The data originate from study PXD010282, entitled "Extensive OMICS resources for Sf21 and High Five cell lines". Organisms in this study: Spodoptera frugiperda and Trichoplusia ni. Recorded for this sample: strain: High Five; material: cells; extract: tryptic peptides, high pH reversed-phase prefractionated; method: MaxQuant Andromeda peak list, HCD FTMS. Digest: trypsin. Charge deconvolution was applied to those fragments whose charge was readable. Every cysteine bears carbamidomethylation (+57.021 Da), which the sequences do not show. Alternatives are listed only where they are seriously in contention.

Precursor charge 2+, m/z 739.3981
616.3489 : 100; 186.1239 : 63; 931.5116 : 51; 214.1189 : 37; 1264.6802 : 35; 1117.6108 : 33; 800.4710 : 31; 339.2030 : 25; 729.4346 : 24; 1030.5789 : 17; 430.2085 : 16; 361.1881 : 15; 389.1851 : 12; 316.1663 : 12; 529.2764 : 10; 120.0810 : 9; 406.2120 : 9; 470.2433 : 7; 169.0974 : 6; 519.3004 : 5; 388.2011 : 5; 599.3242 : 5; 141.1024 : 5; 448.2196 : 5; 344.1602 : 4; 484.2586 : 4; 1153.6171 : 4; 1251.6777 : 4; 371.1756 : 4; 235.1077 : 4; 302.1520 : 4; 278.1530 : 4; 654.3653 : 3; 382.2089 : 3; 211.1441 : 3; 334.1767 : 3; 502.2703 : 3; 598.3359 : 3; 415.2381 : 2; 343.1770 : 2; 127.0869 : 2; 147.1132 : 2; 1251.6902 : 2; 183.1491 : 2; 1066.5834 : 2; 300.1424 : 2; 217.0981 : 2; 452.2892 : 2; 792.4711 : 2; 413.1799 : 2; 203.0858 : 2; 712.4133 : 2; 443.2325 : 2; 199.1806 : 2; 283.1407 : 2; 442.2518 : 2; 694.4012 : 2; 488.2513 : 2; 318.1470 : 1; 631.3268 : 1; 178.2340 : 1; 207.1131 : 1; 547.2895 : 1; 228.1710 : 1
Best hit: NVFSVMALPLQMK (99%)
Modifications: none; Calculated mass: 1476.7833 Da; Precursor error: -1.1 ppm; Share of listed intensity explained: 90%; Bonds covered: 11 of 12; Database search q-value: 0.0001; Protein: Surfeit locus protein 6 homolog (LOC113492577, A0A7E5VC54); Observed mass: 1476.782 Da; Order taken from the database: N1-V2
Annotation:
616.3489 : 100 "y5"; 186.1239 : 63 "a2"; 931.5116 : 51 "y8"; 214.1189 : 37 "b2"; 1264.6802 : 35 "y11"; 1117.6108 : 33 "y10"; 800.4710 : 31 "y7"; 339.2030 : 25 "int PLQ"; 729.4346 : 24 "y6"; 1030.5789 : 17 "y9"; 430.2085 : 16 "b4-H2O"; 361.1881 : 15 "b3"; 389.1851 : 12 "y3-NH3"; 316.1663 : 12 "int VFS-H2O"; 529.2764 : 10 "b5-H2O"; 120.0810 : 9 "F immonium"; 406.2120 : 9 "y3"; 470.2433 : 7 "int PLQM"; 169.0974 : 6 "?"; 519.3004 : 5 "y4"; 388.2011 : 5 "y3-H2O"; 599.3242 : 5 "y5-NH3"; 141.1024 : 5 "?"; 448.2196 : 5 "b4"; 344.1602 : 4 "b3-NH3"; 484.2586 : 4 "?"; 1153.6171 : 4 "?"; 1251.6777 : 4 "?"; 371.1756 : 4 "?"; 235.1077 : 4 "int FS"; 302.1520 : 4 "int VMA"; 278.1530 : 4 "y2"; 654.3653 : 3 "?"; 382.2089 : 3 "?"; 211.1441 : 3 "int LP"; 334.1767 : 3 "int VFS"; 502.2703 : 3 "y4-NH3"; 598.3359 : 3 "?"; 415.2381 : 2 "int VMAL"; 343.1770 : 2 "b3-H2O"; 127.0869 : 2 "?"; 147.1132 : 2 "y1"; 1251.6902 : 2 "?"; 183.1491 : 2 "int LP-CO"; 1066.5834 : 2 "?"; 300.1424 : 2 "?"; 217.0981 : 2 "int FS-H2O"; 452.2892 : 2 "int LPLQ"; 792.4711 : 2 "?"; 413.1799 : 2 "?"; 203.0858 : 2 "int MA"; 712.4133 : 2 "y6-NH3"; 443.2325 : 2 "?"; 199.1806 : 2 "?"; 283.1407 : 2 "?"; 442.2518 : 2 "?"; 694.4012 : 2 "?"; 488.2513 : 2 "?"; 318.1470 : 1 "int SVM"; 631.3268 : 1 "?"; 178.2340 : 1 "?"; 207.1131 : 1 "int FS-CO"; 547.2895 : 1 "b5"; 228.1710 : 1 "?"